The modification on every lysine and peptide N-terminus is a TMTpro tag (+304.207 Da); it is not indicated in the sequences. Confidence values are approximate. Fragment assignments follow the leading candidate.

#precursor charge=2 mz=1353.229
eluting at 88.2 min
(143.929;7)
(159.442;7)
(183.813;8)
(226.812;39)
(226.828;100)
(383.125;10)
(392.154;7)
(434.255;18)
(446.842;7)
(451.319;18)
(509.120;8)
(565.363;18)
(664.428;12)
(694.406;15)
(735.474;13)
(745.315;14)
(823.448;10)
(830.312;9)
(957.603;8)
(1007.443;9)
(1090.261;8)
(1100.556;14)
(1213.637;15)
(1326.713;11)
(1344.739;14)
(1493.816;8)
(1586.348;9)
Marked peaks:
- y1, 451.32
- y2, 565.36
- y3, 664.43
- b1, 434.26
- b3, 694.41
- b4, 823.45
- b6, 1100.56
- b7, 1213.64
- b8, 1326.71
Peptide call: EFLENYLLTDEGLEAVNK
How sure: high, 99%
Modifications: only the fixed ones | Chemical formula: C110[13C]14H195N23[15N]4O39 | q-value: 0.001 | Source protein: Maltose/maltodextrin-binding periplasmic protein (malE, P0AEX9) | Species: Escherichia coli

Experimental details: Species of origin: Bdellovibrio bacteriovorus HD100. Conditions of this sample: strain: HD100 and K-12 MG1655; material: cell pellet; genotype: wild type; medium: Ca/HEPES buffer. Protein cleavage by trypsin. Mass spectrometer used: Orbitrap Fusion Lumos.